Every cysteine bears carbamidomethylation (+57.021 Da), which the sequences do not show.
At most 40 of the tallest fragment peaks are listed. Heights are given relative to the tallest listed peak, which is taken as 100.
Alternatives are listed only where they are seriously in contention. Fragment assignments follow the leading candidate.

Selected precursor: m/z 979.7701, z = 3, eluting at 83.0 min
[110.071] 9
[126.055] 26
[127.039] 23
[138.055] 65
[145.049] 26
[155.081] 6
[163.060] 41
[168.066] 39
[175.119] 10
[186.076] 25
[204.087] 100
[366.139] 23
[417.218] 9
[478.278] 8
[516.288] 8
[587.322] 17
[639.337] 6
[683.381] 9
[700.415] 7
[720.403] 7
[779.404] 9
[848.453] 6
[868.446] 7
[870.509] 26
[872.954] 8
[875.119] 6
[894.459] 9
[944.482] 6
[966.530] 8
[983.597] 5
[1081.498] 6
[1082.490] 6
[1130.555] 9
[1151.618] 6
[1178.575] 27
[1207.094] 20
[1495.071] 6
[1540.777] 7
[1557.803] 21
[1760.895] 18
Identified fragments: 175.119 [y(1) +R]; 417.218 [y(3) +NQ]; 516.288 [y(4) +V]; 587.322 [y(5) +A]; 700.415 [y(6) +L]; 870.509 [y(8) +GL]; 983.597 [y(9) +L]; 683.381 [y(6)-NH3]; 138.055 [oxonium HexNAc fragment]; 168.066 [oxonium HexNAc-2H2O]; 186.076 [oxonium HexNAc-H2O]; 204.087 [oxonium HexNAc]; 366.139 [oxonium HexHexNAc]; 779.404 [Y0++]; 1557.803 [Y0]; 1760.895 [Y1]
Peptide: N(HexNAc2Hex6)MSNQLGLLAVNQR isolated at M+1 [90%]
Modifications: an N-glycan of composition HexNAc2Hex6 on N1; Molecular formula: C116H198N24O61S; Monoisotopic mass: 2935.2850 Da; Intensity explained: 58%; From protein: Myeloperoxidase (MPO, P05164); Measured neutral mass: 2936.288 Da (M+1 peak)

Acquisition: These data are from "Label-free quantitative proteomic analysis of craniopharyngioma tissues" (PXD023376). Sample species: Homo sapiens. Sample details: material: tumor tissue; clinical group: papillary craniopharyngioma. Proteolysis: trypsin. The fragmentation method was HCD, and the measurements were made on Q Exactive Plus.